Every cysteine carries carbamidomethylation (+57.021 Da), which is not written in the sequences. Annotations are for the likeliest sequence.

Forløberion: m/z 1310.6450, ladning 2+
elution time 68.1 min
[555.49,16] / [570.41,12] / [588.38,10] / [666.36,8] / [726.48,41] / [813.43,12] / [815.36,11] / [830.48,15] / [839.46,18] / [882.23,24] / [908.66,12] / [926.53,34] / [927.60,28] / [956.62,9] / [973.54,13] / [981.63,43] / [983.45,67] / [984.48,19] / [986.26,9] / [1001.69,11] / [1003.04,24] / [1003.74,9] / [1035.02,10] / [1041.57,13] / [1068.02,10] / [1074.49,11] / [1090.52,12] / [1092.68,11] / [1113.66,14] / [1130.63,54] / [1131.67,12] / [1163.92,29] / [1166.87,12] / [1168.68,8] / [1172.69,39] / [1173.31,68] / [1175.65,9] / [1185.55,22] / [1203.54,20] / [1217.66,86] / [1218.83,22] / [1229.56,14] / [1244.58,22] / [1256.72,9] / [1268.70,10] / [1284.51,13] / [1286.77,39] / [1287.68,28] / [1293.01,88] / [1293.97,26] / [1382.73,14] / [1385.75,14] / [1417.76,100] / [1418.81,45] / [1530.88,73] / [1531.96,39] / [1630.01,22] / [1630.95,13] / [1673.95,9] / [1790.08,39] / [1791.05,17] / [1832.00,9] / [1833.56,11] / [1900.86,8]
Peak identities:
* 570.41 = y4+
* 588.38 = a5+
* 726.48 = y6+
* 813.43 = b7-H2O+
* 839.46 = y7+
* 926.53 = y8+
* 973.54 = b8-H2O+
* 983.45 = y9+
* 984.48 = y9+ 13C
* 1003.04 = y18++
* 1090.52 = b9+
* 1113.66 = y10-NH3+
* 1130.63 = y10+
* 1131.67 = y10+ 13C
* 1172.69 = y21++
* 1175.65 = a10+
* 1185.55 = b10-H2O+
* 1203.54 = b10+
* 1217.66 = y11+
* 1218.83 = y11+ 13C
* 1385.75 = b12-H2O+
* 1417.76 = y13+
* 1418.81 = y13+ 13C
* 1530.88 = y14+
* 1531.96 = y14+ 13C
* 1630.01 = y15+
* 1630.95 = y15+ 13C
* 1790.08 = y16+
* 1791.05 = y16+ 13C
What it could be:
1. EFPIESQCVLLSSFGSLGVEHER | near certain
Theoretical neutral mass: 2619.2639 Da
Mass error: +4.4 ppm
Matched intensity: 57%
Cleavages seen: 13 of 22
Source protein: RNA-editing substrate-binding complex 6 protein domain-containing protein (Tb11.02.5390, Q384R6)
Location: 916-938
Species: Trypanosoma brucei
Neutral mass: 2619.275 Da
Order not shown by the fragments: E1-F2, P3-E5, S6-Q7, L11-S12, G18-V19, E20-R23

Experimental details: Taxonomy: Trypanosoma brucei brucei TREU927. Recorded for this sample: strain: TREU927; material: affinity-purified mitoribosomal small subunit assembly intermediate. Digestion: trypsin. Instrument for these spectra: LTQ Orbitrap Elite. Low-resolution MS/MS; allow 0.5 m/z on fragment masses.